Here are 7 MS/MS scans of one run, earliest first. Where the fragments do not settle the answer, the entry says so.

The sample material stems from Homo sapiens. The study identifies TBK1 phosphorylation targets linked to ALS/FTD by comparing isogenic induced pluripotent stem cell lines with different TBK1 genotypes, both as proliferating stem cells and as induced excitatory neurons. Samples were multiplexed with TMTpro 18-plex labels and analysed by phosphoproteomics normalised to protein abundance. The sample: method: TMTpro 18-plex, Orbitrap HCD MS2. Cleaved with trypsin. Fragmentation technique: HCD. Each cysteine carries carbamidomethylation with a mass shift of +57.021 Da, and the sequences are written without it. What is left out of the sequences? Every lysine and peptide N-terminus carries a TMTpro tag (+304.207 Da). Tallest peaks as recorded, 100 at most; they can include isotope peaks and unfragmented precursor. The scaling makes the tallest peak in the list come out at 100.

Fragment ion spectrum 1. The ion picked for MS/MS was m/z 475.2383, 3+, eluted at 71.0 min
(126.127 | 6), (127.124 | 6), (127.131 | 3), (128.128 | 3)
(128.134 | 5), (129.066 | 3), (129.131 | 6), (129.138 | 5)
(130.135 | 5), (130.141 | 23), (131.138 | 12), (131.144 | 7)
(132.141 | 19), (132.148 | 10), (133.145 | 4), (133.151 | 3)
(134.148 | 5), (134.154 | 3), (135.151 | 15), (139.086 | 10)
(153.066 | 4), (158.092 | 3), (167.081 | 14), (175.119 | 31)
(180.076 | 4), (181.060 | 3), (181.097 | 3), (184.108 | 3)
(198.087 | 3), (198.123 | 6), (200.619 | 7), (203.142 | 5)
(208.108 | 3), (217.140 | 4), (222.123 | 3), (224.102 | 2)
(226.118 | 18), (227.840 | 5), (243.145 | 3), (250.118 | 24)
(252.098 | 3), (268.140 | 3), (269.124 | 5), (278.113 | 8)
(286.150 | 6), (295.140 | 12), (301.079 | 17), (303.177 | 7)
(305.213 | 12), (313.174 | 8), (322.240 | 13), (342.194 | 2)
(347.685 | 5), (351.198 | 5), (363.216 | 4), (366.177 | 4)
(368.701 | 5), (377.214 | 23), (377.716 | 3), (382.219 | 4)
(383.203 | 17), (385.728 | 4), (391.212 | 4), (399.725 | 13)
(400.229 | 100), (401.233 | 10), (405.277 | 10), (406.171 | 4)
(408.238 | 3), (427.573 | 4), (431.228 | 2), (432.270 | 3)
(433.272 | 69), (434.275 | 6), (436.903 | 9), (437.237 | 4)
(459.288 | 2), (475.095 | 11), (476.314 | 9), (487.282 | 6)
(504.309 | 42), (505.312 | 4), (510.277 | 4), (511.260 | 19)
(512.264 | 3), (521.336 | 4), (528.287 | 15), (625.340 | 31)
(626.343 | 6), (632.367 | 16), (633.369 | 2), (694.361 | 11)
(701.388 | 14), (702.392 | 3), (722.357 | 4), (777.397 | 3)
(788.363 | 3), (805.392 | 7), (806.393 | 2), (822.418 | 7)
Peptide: QAQS[+79.9663]PQPQR (0.99)
Elemental formula: C50[13C]7H96N17[15N]2O21P; Intensity explained: 68%; Bonds covered: 8 of 8
Annotation: 126.13 [reporter ion]; 127.12 [reporter ion]; 127.13 [reporter ion]; 128.13 [reporter ion]; 128.13 [reporter ion]; 129.13 [reporter ion]; 129.14 [reporter ion]; 130.14 [reporter ion]; 130.14 [reporter ion]; 131.14 [reporter ion]; 131.14 [reporter ion]; 132.14 [reporter ion]; 132.15 [reporter ion]; 133.15 [reporter ion]; 133.15 [reporter ion]; 134.15 [reporter ion]; 134.15 [reporter ion]; 135.15 [reporter ion]; 158.09 [y1-17]; 175.12 [y1]; 198.12 [internal-PQ-28]; 200.62 [y3(2+)]; 226.12 [internal-PQ]; 286.15 [y2-17]; 303.18 [y2]; 305.21 [whole tag]; 313.17 [y5(2+)]; 347.69 [y6-98(2+)]; 382.22 [y3-18]; 383.20 [y3-17]; 400.23 [y3]; 401.23 [y3+i]; 405.28 [a1]; 433.27 [b1]; 434.28 [b1+i]; 487.28 [b2-17]; 504.31 [b2]; 505.31 [b2+i]; 510.28 [y4-18]; 511.26 [y4-17]; 512.26 [y4-17+i]; 528.29 [y4]; 625.34 [y5]; 626.34 [y5+i]; 632.37 [b3]; 633.37 [b3+i]; 694.36 [y6-98]; 701.39 [b4-98]; 702.39 [b4-98+i]; 822.42 [y7-98]

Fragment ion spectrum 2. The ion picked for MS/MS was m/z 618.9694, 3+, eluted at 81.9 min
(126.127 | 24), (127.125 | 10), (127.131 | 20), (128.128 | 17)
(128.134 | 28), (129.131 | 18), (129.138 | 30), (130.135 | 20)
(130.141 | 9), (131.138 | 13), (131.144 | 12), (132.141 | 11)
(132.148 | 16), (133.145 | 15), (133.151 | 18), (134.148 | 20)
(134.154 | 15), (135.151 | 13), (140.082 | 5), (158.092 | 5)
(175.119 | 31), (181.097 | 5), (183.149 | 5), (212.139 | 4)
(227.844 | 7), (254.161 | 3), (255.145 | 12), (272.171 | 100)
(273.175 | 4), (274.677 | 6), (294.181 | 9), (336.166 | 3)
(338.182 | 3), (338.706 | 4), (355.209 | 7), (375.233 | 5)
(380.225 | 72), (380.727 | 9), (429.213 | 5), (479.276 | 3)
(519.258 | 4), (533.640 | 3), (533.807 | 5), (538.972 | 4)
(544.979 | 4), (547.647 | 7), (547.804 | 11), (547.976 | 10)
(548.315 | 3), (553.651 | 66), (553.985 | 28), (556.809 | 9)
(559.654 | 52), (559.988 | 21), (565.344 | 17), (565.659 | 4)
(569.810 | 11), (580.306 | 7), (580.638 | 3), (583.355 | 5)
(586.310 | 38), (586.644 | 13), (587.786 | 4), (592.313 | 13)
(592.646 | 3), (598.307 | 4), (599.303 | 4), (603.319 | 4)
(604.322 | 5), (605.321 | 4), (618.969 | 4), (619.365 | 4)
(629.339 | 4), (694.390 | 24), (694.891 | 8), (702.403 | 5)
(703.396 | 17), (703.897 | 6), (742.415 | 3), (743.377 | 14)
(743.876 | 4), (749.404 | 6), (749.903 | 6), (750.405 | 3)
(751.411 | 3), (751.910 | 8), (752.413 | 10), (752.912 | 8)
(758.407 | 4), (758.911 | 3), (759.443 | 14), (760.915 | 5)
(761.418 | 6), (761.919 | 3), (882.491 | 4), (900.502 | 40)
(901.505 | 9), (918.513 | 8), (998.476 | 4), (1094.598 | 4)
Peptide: SRQT[+79.9663]PTHPLT[+79.9663]PR (0.99)
Elemental formula: C67[13C]7H126N22[15N]2O27P2; Intensity explained: 62%; Bonds covered: 5 of 11
Annotation: 126.13 [reporter ion]; 127.13 [reporter ion]; 127.13 [reporter ion]; 128.13 [reporter ion]; 128.13 [reporter ion]; 129.13 [reporter ion]; 129.14 [reporter ion]; 130.14 [reporter ion]; 130.14 [reporter ion]; 131.14 [reporter ion]; 131.14 [reporter ion]; 132.14 [reporter ion]; 132.15 [reporter ion]; 133.15 [reporter ion]; 133.15 [reporter ion]; 134.15 [reporter ion]; 134.15 [reporter ion]; 135.15 [reporter ion]; 158.09 [y1-17]; 175.12 [y1]; 254.16 [y2-18]; 255.15 [y2-17]; 272.17 [y2]; 273.18 [y2+i]; 274.68 [b2(2+)]; 336.17 [internal-PTH]; 338.71 [b3(2+)]; 355.21 [y3-98]; 380.23 [b4-98(2+)]; 380.73 [b4-98(2+)+i]; 429.21 [b4(2+)]; 479.28 [b6-98(2+)]; 519.26 [b6-18(2+)]; 547.80 [b7-98(2+)]; 565.34 [y5-98]; 586.31 [parent-98(3+)]; 586.64 [parent-98(3+)+i]; 587.79 [b7-18(2+)]; 618.97 [parent(3+)]; 702.40 [y6-98]; 743.38 [b10-98(2+)]; 743.88 [b10-98(2+)+i]; 759.44 [b4-98]; 900.50 [y8-98]; 901.51 [y8-98+i]; 998.48 [y8]; 1094.60 [b7-98]

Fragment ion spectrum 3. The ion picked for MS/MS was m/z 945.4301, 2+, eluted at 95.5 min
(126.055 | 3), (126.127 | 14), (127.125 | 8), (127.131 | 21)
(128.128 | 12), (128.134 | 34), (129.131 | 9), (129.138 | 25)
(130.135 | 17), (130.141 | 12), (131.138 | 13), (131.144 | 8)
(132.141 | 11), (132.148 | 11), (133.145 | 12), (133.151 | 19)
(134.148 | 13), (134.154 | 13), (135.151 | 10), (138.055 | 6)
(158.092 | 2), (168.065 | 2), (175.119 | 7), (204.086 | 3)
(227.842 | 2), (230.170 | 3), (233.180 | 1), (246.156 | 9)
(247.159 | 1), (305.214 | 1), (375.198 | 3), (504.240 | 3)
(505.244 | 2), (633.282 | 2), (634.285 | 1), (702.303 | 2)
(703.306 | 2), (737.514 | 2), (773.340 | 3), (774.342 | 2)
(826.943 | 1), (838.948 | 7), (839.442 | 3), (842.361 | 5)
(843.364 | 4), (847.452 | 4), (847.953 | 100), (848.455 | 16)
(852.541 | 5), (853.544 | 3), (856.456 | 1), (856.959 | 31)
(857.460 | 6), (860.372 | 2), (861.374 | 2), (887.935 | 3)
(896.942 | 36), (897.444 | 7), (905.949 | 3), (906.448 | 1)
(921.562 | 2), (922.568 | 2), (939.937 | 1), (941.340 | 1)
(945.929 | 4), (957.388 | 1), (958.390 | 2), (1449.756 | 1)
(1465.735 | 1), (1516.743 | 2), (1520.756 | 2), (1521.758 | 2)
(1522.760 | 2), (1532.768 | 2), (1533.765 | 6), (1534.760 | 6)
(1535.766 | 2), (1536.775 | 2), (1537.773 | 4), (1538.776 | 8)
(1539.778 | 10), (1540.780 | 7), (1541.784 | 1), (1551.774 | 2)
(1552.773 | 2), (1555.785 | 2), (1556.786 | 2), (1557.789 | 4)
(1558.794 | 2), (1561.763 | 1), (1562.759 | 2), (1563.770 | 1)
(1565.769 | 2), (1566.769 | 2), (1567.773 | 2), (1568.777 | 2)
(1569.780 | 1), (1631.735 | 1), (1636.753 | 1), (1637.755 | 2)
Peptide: KDS[+79.9663]AS[+79.9663]EEEAR (0.90)
Elemental formula: C59[13C]14H124N16[15N]4O33P2; Intensity explained: 47%; Bonds covered: 7 of 9
Annotation: 126.13 [reporter ion]; 127.13 [reporter ion]; 127.13 [reporter ion]; 128.13 [reporter ion]; 128.13 [reporter ion]; 129.13 [reporter ion]; 129.14 [reporter ion]; 130.14 [reporter ion]; 130.14 [reporter ion]; 131.14 [reporter ion]; 131.14 [reporter ion]; 132.14 [reporter ion]; 132.15 [reporter ion]; 133.15 [reporter ion]; 133.15 [reporter ion]; 134.15 [reporter ion]; 134.15 [reporter ion]; 135.15 [reporter ion]; 158.09 [y1-17]; 175.12 [y1]; 246.16 [y2]; 247.16 [y2+i]; 305.21 [whole tag]; 375.20 [y3]; 504.24 [y4]; 505.24 [y4+i]; 633.28 [y5]; 634.29 [y5+i]; 702.30 [y6-98]; 737.51 [b1]; 773.34 [y7-98]; 774.34 [y7-98+i]; 852.54 [b2]; 853.54 [b2+i]; 921.56 [b3-98]; 922.57 [b3-98+i]

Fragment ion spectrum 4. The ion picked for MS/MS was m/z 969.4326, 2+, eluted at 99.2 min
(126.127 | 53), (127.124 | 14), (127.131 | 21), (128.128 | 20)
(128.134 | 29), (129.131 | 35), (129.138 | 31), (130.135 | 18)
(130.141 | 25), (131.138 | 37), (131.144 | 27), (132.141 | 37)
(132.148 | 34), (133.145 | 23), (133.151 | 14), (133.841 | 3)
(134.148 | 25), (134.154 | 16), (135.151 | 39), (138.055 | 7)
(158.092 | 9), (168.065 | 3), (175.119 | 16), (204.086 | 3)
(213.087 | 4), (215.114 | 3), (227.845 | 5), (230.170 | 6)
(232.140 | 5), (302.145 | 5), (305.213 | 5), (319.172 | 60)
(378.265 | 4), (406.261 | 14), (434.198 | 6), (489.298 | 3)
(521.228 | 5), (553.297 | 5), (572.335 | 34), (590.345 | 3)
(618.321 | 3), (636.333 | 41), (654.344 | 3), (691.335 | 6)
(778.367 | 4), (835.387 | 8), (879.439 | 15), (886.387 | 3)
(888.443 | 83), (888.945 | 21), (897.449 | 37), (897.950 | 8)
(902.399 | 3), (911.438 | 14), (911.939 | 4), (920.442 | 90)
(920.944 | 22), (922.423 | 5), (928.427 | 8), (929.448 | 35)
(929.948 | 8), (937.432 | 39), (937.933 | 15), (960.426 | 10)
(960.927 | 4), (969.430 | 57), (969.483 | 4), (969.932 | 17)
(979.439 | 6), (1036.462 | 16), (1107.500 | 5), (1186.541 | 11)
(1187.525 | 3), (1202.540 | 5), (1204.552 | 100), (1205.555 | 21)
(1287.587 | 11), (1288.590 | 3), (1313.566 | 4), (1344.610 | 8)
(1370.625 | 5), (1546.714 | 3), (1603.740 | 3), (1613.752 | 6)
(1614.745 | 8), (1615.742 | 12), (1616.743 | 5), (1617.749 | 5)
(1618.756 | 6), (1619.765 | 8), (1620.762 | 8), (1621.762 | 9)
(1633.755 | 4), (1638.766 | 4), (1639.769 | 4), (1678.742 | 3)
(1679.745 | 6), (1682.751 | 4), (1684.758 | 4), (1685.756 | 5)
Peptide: TM[+15.9949]T[+79.9663]PAGGSGSGLSDSGR (0.99)
Elemental formula: C67[13C]7H126N21[15N]2O33PS; Intensity explained: 72%; Bonds covered: 15 of 16
Annotation: 126.13 [reporter ion]; 127.12 [reporter ion]; 127.13 [reporter ion]; 128.13 [reporter ion]; 128.13 [reporter ion]; 129.13 [reporter ion]; 129.14 [reporter ion]; 130.14 [reporter ion]; 130.14 [reporter ion]; 131.14 [reporter ion]; 131.14 [reporter ion]; 132.14 [reporter ion]; 132.15 [reporter ion]; 133.15 [reporter ion]; 133.15 [reporter ion]; 134.15 [reporter ion]; 134.15 [reporter ion]; 135.15 [reporter ion]; 158.09 [y1-17]; 175.12 [y1]; 215.11 [y2-17]; 232.14 [y2]; 302.15 [y3-17]; 305.21 [whole tag]; 319.17 [y3]; 378.27 [a1]; 406.26 [b1]; 434.20 [y4]; 489.30 [b2-64]; 521.23 [y5]; 553.30 [b2]; 636.33 [b3-98]; 691.34 [y7]; 778.37 [y8]; 835.39 [y9]; 902.40 [b5]; 920.44 [parent-98(2+)]; 920.94 [parent-98(2+)+i]; 922.42 [y10]; 937.43 [parent-64(2+)]; 937.93 [parent-64(2+)+i]; 960.43 [parent-18(2+)]; 960.93 [parent-18(2+)+i]; 969.43 [parent(2+)]; 969.93 [parent(2+)+i]; 979.44 [y11]; 1036.46 [y12]; 1107.50 [y13]; 1186.54 [y14-18]; 1187.53 [y14-17]; 1204.55 [y14]; 1205.56 [y14+i]; 1287.59 [y15-98]; 1288.59 [y15-98+i]

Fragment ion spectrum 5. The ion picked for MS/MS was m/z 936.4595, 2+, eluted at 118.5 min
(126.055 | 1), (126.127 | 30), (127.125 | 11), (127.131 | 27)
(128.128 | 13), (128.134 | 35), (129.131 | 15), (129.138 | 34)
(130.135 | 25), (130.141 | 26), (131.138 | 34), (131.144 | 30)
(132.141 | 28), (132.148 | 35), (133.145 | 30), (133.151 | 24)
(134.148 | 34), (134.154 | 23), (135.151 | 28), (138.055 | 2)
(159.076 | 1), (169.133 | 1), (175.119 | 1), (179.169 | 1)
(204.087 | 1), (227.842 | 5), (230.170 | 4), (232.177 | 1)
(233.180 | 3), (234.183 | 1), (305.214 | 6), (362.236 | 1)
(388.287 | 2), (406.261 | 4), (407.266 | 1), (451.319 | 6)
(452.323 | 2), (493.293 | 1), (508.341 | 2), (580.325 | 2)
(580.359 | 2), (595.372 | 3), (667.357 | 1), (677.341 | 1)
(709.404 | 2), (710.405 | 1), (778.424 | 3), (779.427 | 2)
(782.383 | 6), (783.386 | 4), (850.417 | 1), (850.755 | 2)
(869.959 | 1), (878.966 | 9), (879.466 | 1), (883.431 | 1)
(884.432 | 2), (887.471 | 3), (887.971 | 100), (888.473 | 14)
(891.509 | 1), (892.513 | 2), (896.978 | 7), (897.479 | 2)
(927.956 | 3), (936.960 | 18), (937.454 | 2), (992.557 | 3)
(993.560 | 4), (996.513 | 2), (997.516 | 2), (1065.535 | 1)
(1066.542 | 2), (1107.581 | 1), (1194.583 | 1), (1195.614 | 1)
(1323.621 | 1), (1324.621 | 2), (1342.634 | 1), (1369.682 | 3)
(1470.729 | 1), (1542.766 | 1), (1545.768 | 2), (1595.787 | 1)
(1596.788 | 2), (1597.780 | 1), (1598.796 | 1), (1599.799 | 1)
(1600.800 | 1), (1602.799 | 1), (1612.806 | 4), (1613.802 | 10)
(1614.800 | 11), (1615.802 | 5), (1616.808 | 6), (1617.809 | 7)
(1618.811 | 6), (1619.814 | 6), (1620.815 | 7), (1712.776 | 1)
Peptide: TSSSDTLS[+79.9663]EEK (0.99)
Elemental formula: C62[13C]14H129N14[15N]4O33P; Intensity explained: 65%; Bonds covered: 10 of 10
Annotation: 126.13 [reporter ion]; 127.13 [reporter ion]; 127.13 [reporter ion]; 128.13 [reporter ion]; 128.13 [reporter ion]; 129.13 [reporter ion]; 129.14 [reporter ion]; 130.14 [reporter ion]; 130.14 [reporter ion]; 131.14 [reporter ion]; 131.14 [reporter ion]; 132.14 [reporter ion]; 132.15 [reporter ion]; 133.15 [reporter ion]; 133.15 [reporter ion]; 134.15 [reporter ion]; 134.15 [reporter ion]; 135.15 [reporter ion]; 305.21 [whole tag]; 406.26 [b1]; 407.27 [b1+i]; 451.32 [y1]; 452.32 [y1+i]; 493.29 [b2]; 580.33 [b3]; 580.36 [y2]; 667.36 [b4]; 709.40 [y3]; 710.41 [y3+i]; 778.42 [y4-98]; 779.43 [y4-98+i]; 782.38 [b5]; 783.39 [b5+i]; 883.43 [b6]; 887.47 [parent-98(2+)]; 891.51 [y5-98]; 992.56 [y6-98]; 996.51 [b7]; 997.52 [b7+i]; 1065.54 [b8-98]; 1107.58 [y7-98]; 1194.58 [b9-98]; 1323.62 [b10-98]

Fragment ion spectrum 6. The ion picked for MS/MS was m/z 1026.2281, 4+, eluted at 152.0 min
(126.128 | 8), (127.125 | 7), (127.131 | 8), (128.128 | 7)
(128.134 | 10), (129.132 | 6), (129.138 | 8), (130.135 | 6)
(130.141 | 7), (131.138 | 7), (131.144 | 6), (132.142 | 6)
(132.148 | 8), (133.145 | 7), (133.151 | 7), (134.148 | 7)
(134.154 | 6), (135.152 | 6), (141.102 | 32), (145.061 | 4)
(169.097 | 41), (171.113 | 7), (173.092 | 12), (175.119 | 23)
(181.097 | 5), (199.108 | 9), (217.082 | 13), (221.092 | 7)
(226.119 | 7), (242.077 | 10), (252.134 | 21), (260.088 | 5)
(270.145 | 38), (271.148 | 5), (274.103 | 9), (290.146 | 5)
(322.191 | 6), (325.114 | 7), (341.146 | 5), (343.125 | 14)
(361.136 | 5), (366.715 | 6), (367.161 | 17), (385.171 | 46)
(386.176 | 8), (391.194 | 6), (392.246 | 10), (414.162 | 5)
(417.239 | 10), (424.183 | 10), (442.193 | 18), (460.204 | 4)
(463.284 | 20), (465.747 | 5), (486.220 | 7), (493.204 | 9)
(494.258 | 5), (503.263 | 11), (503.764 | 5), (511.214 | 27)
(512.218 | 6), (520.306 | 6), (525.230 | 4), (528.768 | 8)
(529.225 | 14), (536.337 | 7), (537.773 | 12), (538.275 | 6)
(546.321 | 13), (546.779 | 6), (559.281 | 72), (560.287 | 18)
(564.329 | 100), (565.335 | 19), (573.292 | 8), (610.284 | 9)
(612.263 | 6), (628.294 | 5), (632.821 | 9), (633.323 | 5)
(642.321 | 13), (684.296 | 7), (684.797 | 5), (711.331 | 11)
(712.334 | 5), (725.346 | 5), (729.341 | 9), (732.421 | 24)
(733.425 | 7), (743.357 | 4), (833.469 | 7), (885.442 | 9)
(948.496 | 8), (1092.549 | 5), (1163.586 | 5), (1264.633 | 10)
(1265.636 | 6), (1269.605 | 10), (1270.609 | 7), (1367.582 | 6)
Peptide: SATPATDGSATPATDGSVTPATDGSITPATDGSVT[+79.9663]PATDR (0.90)
Elemental formula: C159[13C]7H271N44[15N]2O72P; Intensity explained: 64%; Bonds covered: 14 of 39
Annotation: 126.13 [reporter ion]; 127.13 [reporter ion]; 127.13 [reporter ion]; 128.13 [reporter ion]; 128.13 [reporter ion]; 129.13 [reporter ion]; 129.14 [reporter ion]; 130.14 [reporter ion]; 130.14 [reporter ion]; 131.14 [reporter ion]; 131.14 [reporter ion]; 132.14 [reporter ion]; 132.15 [reporter ion]; 133.15 [reporter ion]; 133.15 [reporter ion]; 134.15 [reporter ion]; 134.15 [reporter ion]; 135.15 [reporter ion]; 175.12 [y1]; 242.08 [internal-DGS-18]; 252.13 [internal-ATP-18]; 260.09 [internal-DGS]; 270.15 [internal-ATP]; 271.15 [internal-ATP+i]; 274.10 [internal-TDG]; 290.15 [y2]; 361.14 [internal-TDGS]; 385.17 [internal-PATD]; 386.18 [internal-PATD+i]; 391.19 [y3]; 392.25 [b1]; 442.19 [internal-PATDG]; 463.28 [b2]; 529.23 [internal-PATDGS]; 536.34 [a3]; 546.32 [b3-18]; 559.28 [y5]; 560.29 [y5+i]; 564.33 [b3]; 565.34 [b3+i]; 642.32 [y6-98]; 684.30 [y13(2+)]; 684.80 [y13(2+)+i]; 732.42 [b5]; 733.43 [b5+i]; 833.47 [b6]; 885.44 [y9-98]; 948.50 [b7]; 1092.55 [b9]; 1163.59 [b10]; 1264.63 [b11]; 1265.64 [b11+i]; 1269.61 [y13-98]; 1270.61 [y13-98+i]; 1367.58 [y13]

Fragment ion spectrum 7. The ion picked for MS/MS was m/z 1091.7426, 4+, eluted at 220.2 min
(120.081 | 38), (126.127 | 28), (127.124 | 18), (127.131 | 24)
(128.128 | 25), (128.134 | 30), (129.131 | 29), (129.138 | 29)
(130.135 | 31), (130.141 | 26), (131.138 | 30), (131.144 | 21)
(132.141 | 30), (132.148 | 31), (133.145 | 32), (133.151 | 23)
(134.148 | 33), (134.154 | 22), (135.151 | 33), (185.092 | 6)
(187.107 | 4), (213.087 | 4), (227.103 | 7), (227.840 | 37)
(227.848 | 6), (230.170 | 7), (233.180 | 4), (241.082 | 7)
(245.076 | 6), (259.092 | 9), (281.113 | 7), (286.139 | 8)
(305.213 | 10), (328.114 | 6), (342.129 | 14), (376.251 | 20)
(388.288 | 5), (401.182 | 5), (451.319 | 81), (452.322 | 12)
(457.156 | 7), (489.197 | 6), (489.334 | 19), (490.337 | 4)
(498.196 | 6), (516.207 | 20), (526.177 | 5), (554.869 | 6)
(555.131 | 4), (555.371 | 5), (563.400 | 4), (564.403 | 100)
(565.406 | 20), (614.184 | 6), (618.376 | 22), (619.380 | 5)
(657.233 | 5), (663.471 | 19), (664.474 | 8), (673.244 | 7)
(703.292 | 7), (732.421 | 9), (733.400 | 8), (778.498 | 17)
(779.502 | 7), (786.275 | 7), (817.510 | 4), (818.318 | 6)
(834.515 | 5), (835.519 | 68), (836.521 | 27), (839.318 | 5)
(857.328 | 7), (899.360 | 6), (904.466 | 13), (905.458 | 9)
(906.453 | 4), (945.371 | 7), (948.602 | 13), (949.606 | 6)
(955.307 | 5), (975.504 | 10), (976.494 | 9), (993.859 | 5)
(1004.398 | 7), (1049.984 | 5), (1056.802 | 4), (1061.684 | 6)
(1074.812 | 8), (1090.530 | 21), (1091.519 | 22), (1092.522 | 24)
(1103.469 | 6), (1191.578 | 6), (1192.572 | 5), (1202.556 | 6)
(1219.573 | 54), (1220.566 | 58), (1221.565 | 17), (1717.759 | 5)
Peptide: ALENGDADEPS[+79.9663]FS[+79.9663]DPEDFVDDVSEEELLGDVLK (0.40); ALENGDADEPS[+79.9663]FSDPEDFVDDVS[+79.9663]EEELLGDVLK (0.30); ALENGDADEPSFS[+79.9663]DPEDFVDDVS[+79.9663]EEELLGDVLK (0.15)
The site of the modification is ambiguous.
Annotation, taking the likeliest candidate: 120.08 [imm F]; 126.13 [reporter ion]; 127.12 [reporter ion]; 127.13 [reporter ion]; 128.13 [reporter ion]; 128.13 [reporter ion]; 129.13 [reporter ion]; 129.14 [reporter ion]; 130.14 [reporter ion]; 130.14 [reporter ion]; 131.14 [reporter ion]; 131.14 [reporter ion]; 132.14 [reporter ion]; 132.15 [reporter ion]; 133.15 [reporter ion]; 133.15 [reporter ion]; 134.15 [reporter ion]; 134.15 [reporter ion]; 135.15 [reporter ion]; 185.09 [internal-DP-28]; 187.11 [internal-VS]; 213.09 [internal-DP]; 227.10 [internal-EP]; 241.08 [internal-EE-18]; 245.08 [internal-DE]; 259.09 [internal-EE]; 286.14 [internal-LGD]; 305.21 [whole tag]; 342.13 [internal-DEP]; 376.25 [b1]; 451.32 [y1]; 452.32 [y1+i]; 457.16 [internal-DPED]; 489.20 [internal-PEDF]; 489.33 [b2]; 490.34 [b2+i]; 564.40 [y2]; 565.41 [y2+i]; 618.38 [b3]; 619.38 [b3+i]; 663.47 [y3]; 664.47 [y3+i]; 703.29 [internal-PEDFVD]; 732.42 [b4]; 778.50 [y4]; 779.50 [y4+i]; 817.51 [y5-18]; 835.52 [y5]; 836.52 [y5+i]; 904.47 [b6]; 948.60 [y6]; 949.61 [y6+i]; 975.50 [b7]; 1061.68 [y7]; 1191.58 [a9]; 1192.57 [a9+i]; 1202.56 [b9-17]; 1219.57 [b9]